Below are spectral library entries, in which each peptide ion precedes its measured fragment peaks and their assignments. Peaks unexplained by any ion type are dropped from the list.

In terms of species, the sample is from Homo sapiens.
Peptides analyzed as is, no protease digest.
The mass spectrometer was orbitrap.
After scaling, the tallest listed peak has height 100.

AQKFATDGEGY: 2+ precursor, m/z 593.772
<pre>
84.081|22 Imm-K-NH3
101.071|5 Imm-Q
102.055|11 Imm-E
120.081|8 Imm-F
136.076|100 Imm-Y
182.081|88 y1
183.075|7 b2-NH3
239.102|63 y2
244.094|6 internal-GEG
274.104|2 internal-TDG
302.098|2 internal-DGE
328.199|4 b3
403.147|5 internal-TDGE
407.156|7 y4-H2O
457.256|7 b4-H2O
458.244|3 b4-NH3
475.265|11 b4
546.303|10 b5
647.350|5 b6
969.439|7 y9-H2O
987.442|21 y9
1005.469|3 b10
</pre>
Certainty: almost certain, 99%

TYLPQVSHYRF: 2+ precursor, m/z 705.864
<pre>
110.072|3 Imm-H
120.081|6 Imm-F
136.075|11 Imm-Y
226.118|9 internal-PQ
237.123|32 a2
265.118|26 b2
325.187|2 internal-PQV
485.248|2 y3
622.307|3 y4
709.341|13 y5
808.410|15 y6
936.465|8 y7
1016.493|3 y8-NH3
1033.520|100 y8
1146.605|14 y9
</pre>
Certainty: almost certain, 99%